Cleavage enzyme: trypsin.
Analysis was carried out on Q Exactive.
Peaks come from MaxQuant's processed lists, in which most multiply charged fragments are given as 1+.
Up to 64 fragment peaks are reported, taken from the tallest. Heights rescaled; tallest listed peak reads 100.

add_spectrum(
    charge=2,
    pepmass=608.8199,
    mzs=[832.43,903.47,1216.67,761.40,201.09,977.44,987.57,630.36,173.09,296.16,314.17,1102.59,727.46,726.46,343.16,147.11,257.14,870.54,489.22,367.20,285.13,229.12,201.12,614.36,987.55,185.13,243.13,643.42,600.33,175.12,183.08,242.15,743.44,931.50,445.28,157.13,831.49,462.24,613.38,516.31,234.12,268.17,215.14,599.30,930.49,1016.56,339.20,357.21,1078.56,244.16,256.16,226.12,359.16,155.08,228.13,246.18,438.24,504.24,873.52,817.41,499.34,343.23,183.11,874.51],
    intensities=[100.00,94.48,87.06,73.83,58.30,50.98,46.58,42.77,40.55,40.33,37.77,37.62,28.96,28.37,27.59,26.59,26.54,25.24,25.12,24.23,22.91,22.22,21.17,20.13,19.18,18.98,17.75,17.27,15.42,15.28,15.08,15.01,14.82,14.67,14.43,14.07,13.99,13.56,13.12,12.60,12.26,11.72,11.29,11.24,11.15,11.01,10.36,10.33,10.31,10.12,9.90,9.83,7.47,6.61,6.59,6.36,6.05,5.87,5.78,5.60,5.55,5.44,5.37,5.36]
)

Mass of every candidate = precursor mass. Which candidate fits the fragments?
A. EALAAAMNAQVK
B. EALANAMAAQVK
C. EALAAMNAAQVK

C (EALAAMNAAQVK).

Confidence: very high
Peaks accounted for: y8 (832.43); y9 (903.47); y7 (761.40); b2 (201.09); y6 (630.36); a2 (173.09); b3-H2O (296.16); b3 (314.17); y1 (147.11); b4-H2O (367.20); internal-AL (185.13); b2-H2O (183.08); y4 (445.28); internal-AL-CO (157.13); y5 (516.31); y10 (1016.56); y3-NH3 (357.21); internal-ALA (256.16); internal-QV (228.13); y2 (246.18); b5-H2O (438.24)